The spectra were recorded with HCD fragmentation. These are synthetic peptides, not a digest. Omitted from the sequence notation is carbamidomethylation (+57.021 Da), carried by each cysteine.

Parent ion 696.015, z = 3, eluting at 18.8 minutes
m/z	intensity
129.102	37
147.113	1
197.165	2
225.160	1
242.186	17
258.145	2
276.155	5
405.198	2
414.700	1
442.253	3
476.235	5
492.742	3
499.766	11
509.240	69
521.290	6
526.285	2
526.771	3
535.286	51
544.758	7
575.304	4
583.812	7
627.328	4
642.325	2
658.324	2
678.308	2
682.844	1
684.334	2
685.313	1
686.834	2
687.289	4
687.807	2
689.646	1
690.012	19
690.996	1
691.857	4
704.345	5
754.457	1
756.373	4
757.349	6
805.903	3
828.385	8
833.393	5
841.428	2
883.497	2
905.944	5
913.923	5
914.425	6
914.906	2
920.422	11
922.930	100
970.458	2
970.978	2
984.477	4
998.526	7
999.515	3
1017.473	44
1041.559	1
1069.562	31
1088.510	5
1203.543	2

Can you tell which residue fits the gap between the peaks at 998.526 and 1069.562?
The spacing of 71.036 matches alanine (A), whose residue mass is 71.037.

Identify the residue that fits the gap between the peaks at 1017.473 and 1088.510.
Spacing 71.037 -> alanine (A), residue mass 71.037.

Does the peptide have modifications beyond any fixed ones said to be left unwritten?
The answer is no.

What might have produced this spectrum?
LKPRTSAEDAPSEEVAEEK - 99%

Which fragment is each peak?
y1-H2O at 129.102; y1 at 147.113; b2-NH3 at 225.160; b2 at 242.186; y2-H2O at 258.145; y2 at 276.155; y3 at 405.198; b8 2+ at 442.253; y4 at 476.235; b9 2+ at 499.766; y9 2+ at 509.240; b10-H2O 2+ at 526.285; b10-NH3 2+ at 526.771; b10 2+ at 535.286; y10 2+ at 544.758; y5 at 575.304; b11 2+ at 583.812; b12 2+ at 627.328; int PRTSAE at 642.325; y18 3+ at 658.324; b13-H2O 2+ at 682.844; precursor-H2O 3+ at 690.012; y6 at 704.345; b7 at 754.457; b14 2+ at 756.373; b15 2+ at 805.903; y7 at 833.393; b16 2+ at 841.428; b8 at 883.497; b17 2+ at 905.944; y17-H2O 2+ at 913.923; y17-H2O 2+ M+1 at 914.425; y8 at 920.422; y17 2+ at 922.930; b18 2+ at 970.458; b9 at 998.526; y9 at 1017.473; b10 at 1069.562; y10 at 1088.510; y11 at 1203.543